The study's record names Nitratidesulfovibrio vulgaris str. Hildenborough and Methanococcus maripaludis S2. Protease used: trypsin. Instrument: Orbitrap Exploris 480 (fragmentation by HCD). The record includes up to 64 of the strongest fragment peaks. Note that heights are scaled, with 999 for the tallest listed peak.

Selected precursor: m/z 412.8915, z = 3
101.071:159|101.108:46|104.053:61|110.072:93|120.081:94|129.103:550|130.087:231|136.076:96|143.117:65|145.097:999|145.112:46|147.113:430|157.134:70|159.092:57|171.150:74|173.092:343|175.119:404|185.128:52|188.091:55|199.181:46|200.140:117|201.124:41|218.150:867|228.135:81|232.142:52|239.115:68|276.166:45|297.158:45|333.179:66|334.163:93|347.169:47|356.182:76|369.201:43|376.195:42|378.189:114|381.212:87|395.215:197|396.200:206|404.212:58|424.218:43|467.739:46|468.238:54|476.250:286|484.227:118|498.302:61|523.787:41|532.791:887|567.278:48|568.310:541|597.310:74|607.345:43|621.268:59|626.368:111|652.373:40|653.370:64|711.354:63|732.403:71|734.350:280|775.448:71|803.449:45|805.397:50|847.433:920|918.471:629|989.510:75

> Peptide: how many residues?
It has 11 residues.

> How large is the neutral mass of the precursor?
The value is 1235.653 Da, the product of (m/z − 1.00728) and 3.

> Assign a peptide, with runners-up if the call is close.
TALIRDYADAK
Assignment confidence: confident

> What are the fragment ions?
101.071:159 [?]|101.108:46 [immonium K]|104.053:61 [?]|110.072:93 [?]|120.081:94 [?]|129.103:550 [y1-H2O]|130.087:231 [y1-NH3]|136.076:96 [immonium Y]|143.117:65 [?]|145.097:999 [a2]|145.112:46 [?]|147.113:430 [y1]|157.134:70 [internal AL-CO]|159.092:57 [?]|171.150:74 [?]|173.092:343 [b2]|175.119:404 [?]|185.128:52 [internal AL]|188.091:55 [?]|199.181:46 [?]|200.140:117 [y2-H2O]|201.124:41 [y2-NH3]|218.150:867 [y2]|228.135:81 [?]|232.142:52 [?]|239.115:68 [?]|276.166:45 [?]|297.158:45 [?]|333.179:66 [y3]|334.163:93 [?]|347.169:47 [?]|356.182:76 [?]|369.201:43 [?]|376.195:42 [?]|378.189:114 [?]|381.212:87 [?]|395.215:197 [?]|396.200:206 [?]|404.212:58 [y4]|424.218:43 [?]|467.739:46 [y8-NH3^2]|468.238:54 [y8-NH3^2 isotope]|476.250:286 [y8^2]|484.227:118 [?]|498.302:61 [internal LIRD]|523.787:41 [y9-H2O^2]|532.791:887 [y9^2]|567.278:48 [y5]|568.310:541 [y10^2]|597.310:74 [?]|607.345:43 [?]|621.268:59 [?]|626.368:111 [?]|652.373:40 [b6-H2O]|653.370:64 [b6-NH3]|711.354:63 [?]|732.403:71 [?]|734.350:280 [?]|775.448:71 [?]|803.449:45 [?]|805.397:50 [?]|847.433:920 [?]|918.471:629 [?]|989.510:75 [?]

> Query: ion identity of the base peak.
The annotation at m/z 145.097 is a2, which stands for the first 2 residues (TA), charge 1+, minus CO.